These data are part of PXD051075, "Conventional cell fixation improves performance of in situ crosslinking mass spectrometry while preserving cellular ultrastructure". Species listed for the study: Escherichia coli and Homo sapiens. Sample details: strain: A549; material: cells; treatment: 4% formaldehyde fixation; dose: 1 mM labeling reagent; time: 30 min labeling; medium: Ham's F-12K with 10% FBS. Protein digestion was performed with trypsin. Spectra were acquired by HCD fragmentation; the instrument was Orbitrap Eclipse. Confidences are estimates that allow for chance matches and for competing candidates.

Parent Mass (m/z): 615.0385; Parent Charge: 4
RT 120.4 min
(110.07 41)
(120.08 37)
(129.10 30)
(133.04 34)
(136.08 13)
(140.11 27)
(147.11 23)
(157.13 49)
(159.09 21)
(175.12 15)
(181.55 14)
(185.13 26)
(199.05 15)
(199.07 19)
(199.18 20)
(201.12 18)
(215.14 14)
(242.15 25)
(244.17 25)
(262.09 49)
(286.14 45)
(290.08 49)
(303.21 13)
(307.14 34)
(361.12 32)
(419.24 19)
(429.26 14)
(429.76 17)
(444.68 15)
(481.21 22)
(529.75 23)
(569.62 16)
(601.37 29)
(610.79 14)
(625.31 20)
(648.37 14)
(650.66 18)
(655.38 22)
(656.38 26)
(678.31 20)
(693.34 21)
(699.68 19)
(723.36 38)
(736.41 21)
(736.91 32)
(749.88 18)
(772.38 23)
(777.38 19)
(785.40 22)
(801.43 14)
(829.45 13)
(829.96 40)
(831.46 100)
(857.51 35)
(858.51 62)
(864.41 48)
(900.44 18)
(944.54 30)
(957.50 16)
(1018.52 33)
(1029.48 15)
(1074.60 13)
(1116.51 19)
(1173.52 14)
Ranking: {"C(+57.02)EAFGWHAIIVDGHSVEELC(+57.02)K": 0.99}
Precursor mass error: -0.2 ppm
Matched intensity: 40%
Cleavages seen: 14 of 20
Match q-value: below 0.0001
Taxon: Homo sapiens
Neutral mass: 2456.125 Da
Residues whose order the peaks leave open: C1-E2, G5-W6, I10-V11, G13-H14, E17-L19
Peak labels:
- y1, 147.11
- y2, 307.14
- y5, 678.31
- y6, 777.38
- y7, 864.41
- y9(2+), 529.75
- y10, 1173.52
- y12(2+), 693.34
- y13(2+), 749.88
- y14(2+), 785.40
- y15(3+), 569.62
- y17(3+), 650.66
- y18(3+), 699.68
- y19(3+), 723.36
- b2, 290.08
- b3, 361.12
- b7(2+), 444.68
- y1-18, 129.10
- a1, 133.04
- a2, 262.09
- precursor-17(4+), 610.79
- imm. H, 110.07
- imm. F, 120.08
- imm. W, 159.09